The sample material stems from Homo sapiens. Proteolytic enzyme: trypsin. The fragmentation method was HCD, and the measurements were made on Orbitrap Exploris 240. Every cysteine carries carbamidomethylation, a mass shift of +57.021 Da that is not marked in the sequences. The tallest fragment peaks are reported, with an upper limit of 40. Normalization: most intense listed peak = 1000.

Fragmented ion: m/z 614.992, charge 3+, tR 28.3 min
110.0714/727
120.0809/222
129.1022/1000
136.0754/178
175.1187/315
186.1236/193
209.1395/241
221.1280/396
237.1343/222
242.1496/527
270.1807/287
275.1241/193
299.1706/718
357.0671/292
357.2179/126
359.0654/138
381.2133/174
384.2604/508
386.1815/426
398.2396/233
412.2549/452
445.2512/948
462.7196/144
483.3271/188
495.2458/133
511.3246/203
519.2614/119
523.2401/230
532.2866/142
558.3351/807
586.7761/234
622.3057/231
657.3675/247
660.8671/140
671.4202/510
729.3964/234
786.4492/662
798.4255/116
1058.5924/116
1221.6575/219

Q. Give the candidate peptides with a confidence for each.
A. TFHHVYSGKDLIAQAR (secure)

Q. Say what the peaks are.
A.
ion	m/z
imm H	110.0714
imm F	120.0809
imm Y	136.0754
y1	175.1187
int. GK	186.1236
int. HV-CO	209.1395
a2	221.1280
int. HV	237.1343
int. HH	275.1241
b3	386.1815
y4	445.2512
a4	495.2458
b4	523.2401
y14^3+	532.2866
y5	558.3351
b10^2+	586.7761
b5	622.3057
y12^2+	660.8671
y6	671.4202
y13^2+	729.3964
y7	786.4492
y10	1058.5924
y11	1221.6575